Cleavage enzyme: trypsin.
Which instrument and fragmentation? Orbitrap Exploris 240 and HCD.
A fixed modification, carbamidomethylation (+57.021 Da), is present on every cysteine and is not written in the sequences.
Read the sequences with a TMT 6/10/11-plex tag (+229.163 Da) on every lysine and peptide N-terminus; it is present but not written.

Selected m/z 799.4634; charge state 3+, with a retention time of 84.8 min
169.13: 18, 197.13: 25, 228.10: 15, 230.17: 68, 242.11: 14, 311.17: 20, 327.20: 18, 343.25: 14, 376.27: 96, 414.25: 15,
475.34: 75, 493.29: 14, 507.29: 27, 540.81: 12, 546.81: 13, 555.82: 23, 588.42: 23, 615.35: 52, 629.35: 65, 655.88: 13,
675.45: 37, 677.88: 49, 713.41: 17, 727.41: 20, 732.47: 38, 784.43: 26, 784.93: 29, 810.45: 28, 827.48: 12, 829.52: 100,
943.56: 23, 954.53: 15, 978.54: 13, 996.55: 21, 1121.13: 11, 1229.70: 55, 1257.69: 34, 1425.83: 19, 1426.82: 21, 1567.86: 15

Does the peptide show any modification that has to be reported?
The answer is no.

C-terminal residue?
Lysine (K)

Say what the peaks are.
376.27 = y1 +K, 475.34 = y2 +V, 588.42 = y3 +I, 675.45 = y4 +S, 732.47 = y5 +G, 829.52 = y6 +P, 943.56 = y7 +N, 343.25 = b1 +I, 827.48 = b5, 414.25 = b5(2+), 507.29 = b7(2+) +VS, 555.82 = b8(2+) +P, 1257.69 = b9 +F, 629.35 = b9(2+), 677.88 = b10(2+) +P, 727.41 = b11(2+) +V, 1567.86 = b12 +N, 784.43 = b12(2+), 810.45 = b5-NH3, 996.55 = b7-NH3, 546.81 = b8-H2O(2+), 1229.70 = a9, 169.13 = internal PV-CO, 197.13 = internal PV, 242.11 = internal PGS, 311.17 = internal PVN, 230.17 = tag ion, 784.93 = b12(2+) 13C

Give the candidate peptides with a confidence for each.
INVRDVSPFPVNPGSIVK
Reliability: 99%